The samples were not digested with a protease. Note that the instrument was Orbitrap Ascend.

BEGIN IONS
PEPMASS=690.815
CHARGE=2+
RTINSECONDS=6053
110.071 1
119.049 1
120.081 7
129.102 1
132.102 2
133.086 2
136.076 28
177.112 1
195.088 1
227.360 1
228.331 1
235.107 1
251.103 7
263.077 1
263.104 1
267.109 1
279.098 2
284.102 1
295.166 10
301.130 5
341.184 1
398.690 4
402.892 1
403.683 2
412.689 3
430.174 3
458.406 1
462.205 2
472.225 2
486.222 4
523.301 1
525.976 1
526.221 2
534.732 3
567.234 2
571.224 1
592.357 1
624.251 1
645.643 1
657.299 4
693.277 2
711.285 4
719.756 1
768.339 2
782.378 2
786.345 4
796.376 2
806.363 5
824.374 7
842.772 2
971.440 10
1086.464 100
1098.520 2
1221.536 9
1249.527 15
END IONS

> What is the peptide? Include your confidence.
YHEHGSLFDYL 99%

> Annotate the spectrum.
110.071 Imm-H; 120.081 Imm-F; 132.102 y1+; 136.076 Imm-Y; 195.088 internal-HG; 235.107 internal-FD-CO; 251.103 internal-DY-CO; 263.104 internal-FD; 267.109 internal-HE; 279.098 internal-DY; 295.166 y2+; 301.130 b2+; 403.683 b7-H2O++; 412.689 b7++; 430.174 b3+; 486.222 b8++; 534.732 b9-H2O++; 567.234 b4+; 624.251 b5+; 693.277 b6-H2O+; 711.285 b6+; 796.376 a7+; 806.363 b7-H2O+; 824.374 b7+; 971.440 b8+; 1086.464 b9+; 1221.536 a10+; 1249.527 b10+

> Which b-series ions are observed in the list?
b2, b3, b4, b5, b6, b7, b8, b9 and b10.